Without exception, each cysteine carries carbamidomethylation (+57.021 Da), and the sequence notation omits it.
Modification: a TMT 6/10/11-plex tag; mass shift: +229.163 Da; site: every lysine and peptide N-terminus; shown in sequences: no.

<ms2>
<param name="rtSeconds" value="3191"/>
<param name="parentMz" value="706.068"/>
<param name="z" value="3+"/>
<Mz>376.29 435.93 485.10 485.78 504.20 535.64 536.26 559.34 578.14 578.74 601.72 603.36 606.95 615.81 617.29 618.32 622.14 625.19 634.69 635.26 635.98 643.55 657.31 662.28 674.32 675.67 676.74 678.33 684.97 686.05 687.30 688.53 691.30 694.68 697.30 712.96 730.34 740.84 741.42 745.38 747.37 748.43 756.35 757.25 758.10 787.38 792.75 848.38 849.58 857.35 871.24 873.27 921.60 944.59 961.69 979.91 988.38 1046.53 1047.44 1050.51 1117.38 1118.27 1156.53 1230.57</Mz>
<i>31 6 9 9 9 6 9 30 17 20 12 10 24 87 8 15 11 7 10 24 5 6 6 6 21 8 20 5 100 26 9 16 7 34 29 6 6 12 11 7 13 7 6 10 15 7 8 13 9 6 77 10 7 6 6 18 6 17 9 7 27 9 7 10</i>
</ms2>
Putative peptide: GDVAALNVDALTENQK 99%
Modifications: only the fixed ones
Molecular formula: C85[13C]8H156N22[15N]2O31
Bond coverage: 8 of 15
Protein: Leucine--tRNA ligase (leuS, P07813)
What each peak is:
376.29,y1
485.78,b8++
504.20,y2
578.74,b10++
618.32,y3
635.26,b11++
684.97,b12++
730.34,y4-NH3
740.84,b13-H2O++
747.37,y4
748.43,y4 isotope
756.35,b6
848.38,y5
871.24,b15++
944.59,y6-NH3
961.69,y6

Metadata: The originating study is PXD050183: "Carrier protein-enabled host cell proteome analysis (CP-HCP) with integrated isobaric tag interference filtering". Organism of origin: Escherichia coli. Sample details: strain: DH5-alpha; material: cell lysate digest; medium: LB broth. Digestion enzyme: trypsin. Tandem mass spectra were obtained on Orbitrap Fusion by means of CID fragmentation. Fragment m/z values are accurate only to about 0.5.